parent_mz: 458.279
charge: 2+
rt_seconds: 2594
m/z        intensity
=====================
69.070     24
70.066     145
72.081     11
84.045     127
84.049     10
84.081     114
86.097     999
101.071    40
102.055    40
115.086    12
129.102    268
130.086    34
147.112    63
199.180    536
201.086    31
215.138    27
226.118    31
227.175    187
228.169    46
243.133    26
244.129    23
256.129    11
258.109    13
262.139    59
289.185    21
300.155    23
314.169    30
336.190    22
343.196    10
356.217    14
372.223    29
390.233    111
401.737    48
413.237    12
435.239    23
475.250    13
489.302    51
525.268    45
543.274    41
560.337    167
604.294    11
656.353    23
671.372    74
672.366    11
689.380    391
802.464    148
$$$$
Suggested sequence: ILEAVKDK
Match probability: 99%
Calculated monoisotopic mass: 914.5437 Da
Matched intensity: 89%
Backbone bonds with an ion: 7 of 7
From protein: Cytochrome c oxidase subunit 5A, mitochondrial (COX5A, Q53CF8)
Location: 108-115
Organism: Macaca mulatta
Order not shown by the fragments: none
Labelled peaks: 147.112: y1 | 262.139: y2 | 390.233: y3 | 489.302: y4 | 560.337: y5 | 689.380: y6 | 802.464: y7 | 401.737: y7(2+) | 227.175: b2 | 356.217: b3 | 129.102: y1-H2O | 130.086: y1-NH3 | 244.129: y2-H2O | 372.223: y3-H2O | 671.372: y6-H2O | 336.190: y6-H2O(2+) | 199.180: a2 | 201.086: internal-EA | 215.138: internal-LE-CO | 228.169: internal-VK | 243.133: internal-LE | 300.155: internal-EAV | 314.169: internal-LEA | 343.196: internal-VKD | 413.237: internal-LEAV | 72.081: Imm-V | 84.045: Imm-E-H2O | 84.081: Imm-K-NH3 | 86.097: Imm-L/I | 102.055: Imm-E

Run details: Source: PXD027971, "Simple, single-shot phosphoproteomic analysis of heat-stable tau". Organisms in this study: Macaca mulatta and Rattus norvegicus. The study develops an antibody-free, single-shot LC-MS/MS method to profile phosphorylation across the whole heat-stable tau protein, first in young versus aged rat frontal cortex and then in rhesus macaque prefrontal cortex. Macaques of different ages, young (<18 years) and aged (>18 years), including an aged animal with known low tau phosphorylation, were analysed. Each sample was run as total lysate and after TiO2 phosphopeptide enrichment, using either DTT or TCEP reduction. Heat-stable (boiled, high salt, beta-mercaptoethanol) brain lysate; DTT or TCEP reduction, iodoacetamide alkylation, trypsin digestion, C18 desalting; total or TiO2-enriched phosphopeptides; nanoAcquity C18 140 min gradient, Q Exactive Plus, top-20 DDA HCD. Sample details: material: dorsolateral prefrontal cortex; time: 25.3 years of age; age group: aged; extract: heat-stable fraction, total lysate (unenriched). Proteolysis: trypsin.